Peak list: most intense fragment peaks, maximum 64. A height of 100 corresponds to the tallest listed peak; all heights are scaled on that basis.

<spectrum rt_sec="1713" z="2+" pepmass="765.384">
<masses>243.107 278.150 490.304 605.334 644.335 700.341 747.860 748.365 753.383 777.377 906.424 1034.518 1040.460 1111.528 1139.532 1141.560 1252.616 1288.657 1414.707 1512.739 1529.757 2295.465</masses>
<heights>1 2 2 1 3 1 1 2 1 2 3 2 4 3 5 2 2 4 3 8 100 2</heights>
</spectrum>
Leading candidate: NQGPVKEGDDVLMK
Conf.: confident
Mods: none; Elemental formula: C64H108N18O23S; Calculated mass: 1528.7555 Da; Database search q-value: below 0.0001; Stretches of unproven order: N1-Q2, G3-V5, G8-D9, M13-K14
What each peak is:
1529.757,parent
1139.532,b11
1040.460,b10
644.335,y12++
906.424,y8
1034.518,y9
1252.616,b12
777.377,y7
278.150,y2
490.304,y4
243.107,b2
605.334,y5
753.383,b7

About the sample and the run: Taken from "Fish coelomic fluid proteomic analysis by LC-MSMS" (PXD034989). Enzyme used for proteolysis: trypsin. Data acquired on timsTOF Pro.